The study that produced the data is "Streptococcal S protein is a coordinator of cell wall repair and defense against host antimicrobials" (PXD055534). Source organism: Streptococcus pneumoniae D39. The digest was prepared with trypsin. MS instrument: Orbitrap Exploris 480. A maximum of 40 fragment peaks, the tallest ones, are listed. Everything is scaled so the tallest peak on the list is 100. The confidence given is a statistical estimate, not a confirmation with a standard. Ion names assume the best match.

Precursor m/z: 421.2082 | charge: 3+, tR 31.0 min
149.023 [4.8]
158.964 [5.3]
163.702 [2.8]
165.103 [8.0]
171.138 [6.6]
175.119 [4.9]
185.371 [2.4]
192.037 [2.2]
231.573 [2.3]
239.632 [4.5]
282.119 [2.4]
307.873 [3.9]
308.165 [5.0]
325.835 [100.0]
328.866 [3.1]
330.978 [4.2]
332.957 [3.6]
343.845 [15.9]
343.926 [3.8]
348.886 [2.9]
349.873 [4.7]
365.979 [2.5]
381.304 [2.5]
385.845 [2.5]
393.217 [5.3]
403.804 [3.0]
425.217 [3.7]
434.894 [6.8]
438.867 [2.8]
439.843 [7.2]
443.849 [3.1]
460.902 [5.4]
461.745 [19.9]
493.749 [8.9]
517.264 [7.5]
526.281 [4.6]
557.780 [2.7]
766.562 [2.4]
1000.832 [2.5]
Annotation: 175.119 y1, 239.632 y3(2+), 393.217 y6-CH4SO(2+), 425.217 y6(2+), 493.749 y7(2+), 526.281 b4, 557.780 y8(2+)
Interpretation: FQHLEEM(+15.99)RR - 0.90
Mods: oxidation on M7 | Elemental formula: C53H84N18O16S | Calculated monoisotopic mass: 1260.6033 Da | Precursor mass error: -0.5 ppm | Cleavages seen: 6 of 8 | Source protein: UDP-N-acetylglucosamine 1-carboxyvinyltransferase 1 (murA1, Q97NQ4) | Residues: 336-344 | Organism: Streptococcus pneumoniae | Neutral mass: 1260.603 Da | Order not fixed by the main ion series: M7-R8